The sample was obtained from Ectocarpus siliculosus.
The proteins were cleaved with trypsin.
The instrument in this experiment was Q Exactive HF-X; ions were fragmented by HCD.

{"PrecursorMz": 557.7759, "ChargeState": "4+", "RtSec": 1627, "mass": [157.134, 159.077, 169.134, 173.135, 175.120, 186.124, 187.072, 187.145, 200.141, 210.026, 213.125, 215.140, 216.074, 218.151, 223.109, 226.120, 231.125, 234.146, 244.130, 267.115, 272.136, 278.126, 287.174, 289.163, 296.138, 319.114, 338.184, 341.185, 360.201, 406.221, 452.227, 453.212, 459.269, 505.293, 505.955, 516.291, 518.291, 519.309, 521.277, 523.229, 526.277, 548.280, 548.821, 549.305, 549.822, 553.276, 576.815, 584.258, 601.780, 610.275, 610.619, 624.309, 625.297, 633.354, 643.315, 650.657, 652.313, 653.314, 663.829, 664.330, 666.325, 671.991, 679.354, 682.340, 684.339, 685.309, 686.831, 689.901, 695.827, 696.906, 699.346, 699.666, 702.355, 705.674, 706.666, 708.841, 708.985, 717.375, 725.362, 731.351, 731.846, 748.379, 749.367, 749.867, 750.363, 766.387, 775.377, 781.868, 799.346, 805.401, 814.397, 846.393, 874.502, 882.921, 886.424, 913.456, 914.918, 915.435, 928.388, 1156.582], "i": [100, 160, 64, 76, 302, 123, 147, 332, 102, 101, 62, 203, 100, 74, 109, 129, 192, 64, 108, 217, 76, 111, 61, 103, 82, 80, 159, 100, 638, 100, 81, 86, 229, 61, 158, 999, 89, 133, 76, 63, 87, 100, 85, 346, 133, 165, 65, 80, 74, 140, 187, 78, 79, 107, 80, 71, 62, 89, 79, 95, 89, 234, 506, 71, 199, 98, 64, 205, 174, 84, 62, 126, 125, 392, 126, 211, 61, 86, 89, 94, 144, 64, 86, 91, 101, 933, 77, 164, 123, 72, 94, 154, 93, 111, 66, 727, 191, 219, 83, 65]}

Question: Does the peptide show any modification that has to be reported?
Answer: Yep: oxidation on M10.

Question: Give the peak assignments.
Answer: int. TG 159.08, y1 175.12, int. GK 186.12, a2 187.15, b2 215.14, int. DK 244.13, y2-NH3 272.14, int. TGK 287.17, y2 289.16, y3 360.20, int. GKHE 452.23, y4 459.27, y5 516.29, b5-H2O 519.31, y9++ 521.28, parent-H2O++++ 553.28, y11++ 652.31, y12-CH4SO++ 663.83, y12-CH4SO++ isotope 664.33, y18+++ 671.99, y6 679.35, y12++ 695.83, y13-CH4SO++ 699.35, y19+++ 705.67, y13++ 731.35, y13++ isotope 731.85, y7-H2O 748.38, y7-NH3 749.37, y14-CH4SO++ 749.87, y14-CH4SO++ isotope 750.36, y7 766.39, b14++ 775.38, y14++ 781.87, y15-CH4SO++ 814.40, y15++ 846.39, y16-CH4SO++ 882.92, y8 913.46, y16++ 914.92, y10 1156.58

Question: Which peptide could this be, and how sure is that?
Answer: LTGKHETASM(+15.99)DKFSYGVANR (0.99)